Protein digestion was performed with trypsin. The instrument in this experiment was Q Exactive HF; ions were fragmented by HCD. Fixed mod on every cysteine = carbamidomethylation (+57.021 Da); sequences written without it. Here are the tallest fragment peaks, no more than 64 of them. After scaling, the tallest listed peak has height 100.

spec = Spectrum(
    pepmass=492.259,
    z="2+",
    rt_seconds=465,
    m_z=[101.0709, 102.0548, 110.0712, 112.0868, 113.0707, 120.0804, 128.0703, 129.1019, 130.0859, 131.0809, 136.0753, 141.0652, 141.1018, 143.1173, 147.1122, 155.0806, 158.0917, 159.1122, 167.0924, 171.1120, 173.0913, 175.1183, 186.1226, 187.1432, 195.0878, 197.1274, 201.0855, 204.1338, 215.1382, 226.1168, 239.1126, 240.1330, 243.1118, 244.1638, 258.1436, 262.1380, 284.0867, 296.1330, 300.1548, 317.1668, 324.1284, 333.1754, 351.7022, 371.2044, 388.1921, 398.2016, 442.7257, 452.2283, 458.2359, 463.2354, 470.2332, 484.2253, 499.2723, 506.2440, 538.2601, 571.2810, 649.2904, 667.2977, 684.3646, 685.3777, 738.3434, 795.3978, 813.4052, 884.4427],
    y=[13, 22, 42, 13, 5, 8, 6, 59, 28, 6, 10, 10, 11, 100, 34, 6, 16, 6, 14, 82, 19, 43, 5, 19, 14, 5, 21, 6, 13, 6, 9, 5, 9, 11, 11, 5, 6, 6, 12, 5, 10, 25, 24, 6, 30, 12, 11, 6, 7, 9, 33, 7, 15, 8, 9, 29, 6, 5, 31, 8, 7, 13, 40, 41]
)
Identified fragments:
imm. E: 102.0548
imm. H: 110.0712
y1-H2O: 129.1019
y1-NH3: 130.0859
a2: 143.1173
y1: 147.1122
int(HG-CO): 167.0924
b2: 171.1120
int(AE-CO): 173.0913
int(LT-CO): 187.1432
int(HG): 195.0878
int(LT-H2O): 197.1274
int(AE): 201.0855
int(LT): 215.1382
int(TH): 239.1126
y2-H2O: 258.1436
int(THG): 296.1330
b3: 300.1548
b6-H2O^2: 317.1668
int(HGE): 324.1284
y3: 333.1754
y7-H2O^2: 398.2016
y8^2: 442.7257
y4-H2O: 452.2283
y4: 470.2332
y5: 571.2810
y6: 684.3646
y7-H2O: 795.3978
y7: 813.4052
y8: 884.4427
Interpretation: VAELTHGEK (confidence 0.99)
Calculated monoisotopic mass: 982.5084 Da; Matched intensity: 69%; Bonds covered: 7 of 8; Measured neutral mass: 982.503 Da; Residues whose order the peaks leave open: G7-E8